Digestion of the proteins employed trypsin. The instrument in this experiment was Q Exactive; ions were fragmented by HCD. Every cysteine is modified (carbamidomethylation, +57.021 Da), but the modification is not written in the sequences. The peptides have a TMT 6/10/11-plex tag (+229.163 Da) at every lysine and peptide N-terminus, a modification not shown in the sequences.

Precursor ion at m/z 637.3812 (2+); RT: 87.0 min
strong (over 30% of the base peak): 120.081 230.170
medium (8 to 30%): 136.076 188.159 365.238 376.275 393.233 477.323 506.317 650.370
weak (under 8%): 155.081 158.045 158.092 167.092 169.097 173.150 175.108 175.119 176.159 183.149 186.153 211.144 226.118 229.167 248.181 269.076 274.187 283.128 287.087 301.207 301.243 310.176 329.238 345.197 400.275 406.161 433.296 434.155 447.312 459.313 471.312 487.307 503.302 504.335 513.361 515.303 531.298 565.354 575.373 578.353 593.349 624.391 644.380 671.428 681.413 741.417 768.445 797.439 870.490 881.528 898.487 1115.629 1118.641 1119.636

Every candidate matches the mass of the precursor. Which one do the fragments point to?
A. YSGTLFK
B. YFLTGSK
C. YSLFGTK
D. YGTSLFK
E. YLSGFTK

E = YLSGFTK. Matched fragment ions of the b and y series: 4 for A, 4 for B, 8 for C, 4 for D and 12 for E.

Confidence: almost certain, 99%
Labelled peaks: y1+ 376.275, y2+ 477.323, y3+ 624.391, y4+ 681.413, y5+ 768.445, y6+ 881.528, b1+ 393.233, b2+ 506.317, b3+ 593.349, b4+ 650.370, b5+ 797.439, b6+ 898.487, y2-H2O+ 459.313, a1+ 365.238, a3+ 565.354, a6+ 870.490, F immonium 120.081, Y immonium 136.076, tag ion 230.170